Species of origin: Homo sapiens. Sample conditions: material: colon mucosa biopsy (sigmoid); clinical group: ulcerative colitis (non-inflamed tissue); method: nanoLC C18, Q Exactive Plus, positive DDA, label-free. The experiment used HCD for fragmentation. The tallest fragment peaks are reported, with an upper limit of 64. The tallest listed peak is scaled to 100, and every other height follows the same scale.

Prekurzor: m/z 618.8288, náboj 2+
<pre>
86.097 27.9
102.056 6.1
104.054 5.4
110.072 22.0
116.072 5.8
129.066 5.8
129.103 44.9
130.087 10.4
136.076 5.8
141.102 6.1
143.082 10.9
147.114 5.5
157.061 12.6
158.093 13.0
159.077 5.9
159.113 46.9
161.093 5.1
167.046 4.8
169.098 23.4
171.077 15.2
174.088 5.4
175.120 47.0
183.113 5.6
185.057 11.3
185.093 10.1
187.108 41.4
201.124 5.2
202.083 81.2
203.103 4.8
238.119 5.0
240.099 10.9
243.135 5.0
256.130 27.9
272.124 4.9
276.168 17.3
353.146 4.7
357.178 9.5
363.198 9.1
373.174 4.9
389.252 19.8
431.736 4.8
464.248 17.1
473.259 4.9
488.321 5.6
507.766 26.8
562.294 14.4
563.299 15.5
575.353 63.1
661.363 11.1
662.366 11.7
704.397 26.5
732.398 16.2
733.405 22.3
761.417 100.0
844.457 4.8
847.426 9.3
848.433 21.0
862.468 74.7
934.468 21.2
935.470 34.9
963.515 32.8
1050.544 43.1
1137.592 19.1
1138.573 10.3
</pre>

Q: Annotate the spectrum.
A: {"y1": 175.120, "y2": 276.168, "y3": 389.252, "y4": 488.321, "y5": 575.353, "y6": 704.397, "y7": 761.417, "y8": 862.468, "y8(2+)": 431.736, "y9": 963.515, "y10": 1050.544, "b2": 187.108, "y1-NH3": 158.093, "y8-H2O": 844.457, "y9-H2O(2+)": 473.259, "b2-H2O": 169.098, "b3-H2O": 256.130, "b4-H2O": 357.178, "a2": 159.113, "int(TG)": 159.077, "int(TT-H2O)": 185.093, "int(TT)": 203.103, "int(GESV)": 373.174, "L/I immonium": 86.097, "E immonium": 102.056}

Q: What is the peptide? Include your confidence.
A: VSSTTGESVITR (almost certain)